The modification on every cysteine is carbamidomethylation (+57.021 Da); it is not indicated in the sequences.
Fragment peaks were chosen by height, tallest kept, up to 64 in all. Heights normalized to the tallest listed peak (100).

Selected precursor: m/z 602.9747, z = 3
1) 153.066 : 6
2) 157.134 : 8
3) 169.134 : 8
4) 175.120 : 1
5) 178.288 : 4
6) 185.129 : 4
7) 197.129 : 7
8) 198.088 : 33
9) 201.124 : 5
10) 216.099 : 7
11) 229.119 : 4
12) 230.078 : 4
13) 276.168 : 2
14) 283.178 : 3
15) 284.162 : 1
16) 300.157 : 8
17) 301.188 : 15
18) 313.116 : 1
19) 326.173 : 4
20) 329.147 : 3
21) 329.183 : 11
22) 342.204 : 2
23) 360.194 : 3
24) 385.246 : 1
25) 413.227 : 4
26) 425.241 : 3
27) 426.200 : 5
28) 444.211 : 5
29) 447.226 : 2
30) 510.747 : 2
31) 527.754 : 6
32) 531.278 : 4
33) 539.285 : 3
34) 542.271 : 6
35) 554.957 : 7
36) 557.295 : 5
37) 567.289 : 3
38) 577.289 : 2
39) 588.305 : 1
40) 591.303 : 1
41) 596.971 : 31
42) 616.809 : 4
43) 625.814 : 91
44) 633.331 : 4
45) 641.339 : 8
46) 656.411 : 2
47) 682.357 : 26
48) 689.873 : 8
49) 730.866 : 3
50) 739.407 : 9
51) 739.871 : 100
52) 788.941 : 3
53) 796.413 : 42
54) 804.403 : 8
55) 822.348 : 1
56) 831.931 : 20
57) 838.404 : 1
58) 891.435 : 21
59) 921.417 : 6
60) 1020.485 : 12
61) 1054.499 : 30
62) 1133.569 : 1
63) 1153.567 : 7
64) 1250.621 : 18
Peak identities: y1 at 175.12, y2 at 276.17, y3 at 413.23, y4 at 542.27, y5 at 641.34, y6 at 804.40, y7 at 891.44, y8 at 1054.50, y8++ at 527.75, y9 at 1153.57, y9++ at 577.29, y10 at 1250.62, y10++ at 625.81, y11++ at 682.36, y12++ at 739.87, y13++ at 796.41, y13+++ at 531.28, y14++ at 831.93, y14+++ at 554.96, b3 at 216.10, b4 at 329.18, b5 at 444.21, b6 at 557.30, y10-H2O++ at 616.81, y12-H2O++ at 730.87, b3-H2O at 198.09, b5-H2O at 426.20, b6-H2O at 539.29, a4 at 301.19, parent-H2O+++ at 596.97, internal-AI-CO at 157.13, internal-PV-CO at 169.13, internal-AI at 185.13, internal-PV at 197.13, internal-ID-CO at 201.12, internal-ID at 229.12, internal-AID at 300.16, internal-DLP at 326.17, internal-IDL at 342.20, internal-PVY at 360.19, internal-DLPV at 425.24, internal-PVYS at 447.23
Match: GSAIDLPVYSYVEHTR
Confidence: 0.99
Competing matches: n/a
Mods: none
Molecular formula: C81H123N21O26
Error: +4.1 ppm
Intensity explained: 88%
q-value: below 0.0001
Taxon: Escherichia coli
Observed mass: 1805.902 Da
Order taken from the database: G1-S2

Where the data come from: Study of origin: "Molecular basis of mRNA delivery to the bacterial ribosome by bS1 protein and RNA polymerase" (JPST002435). The sample was taken from Escherichia coli. The sample: fraction: peptide SEC fraction 10. The sample was digested using trypsin. The instrument in this experiment was Orbitrap Fusion Lumos; ions were fragmented by HCD.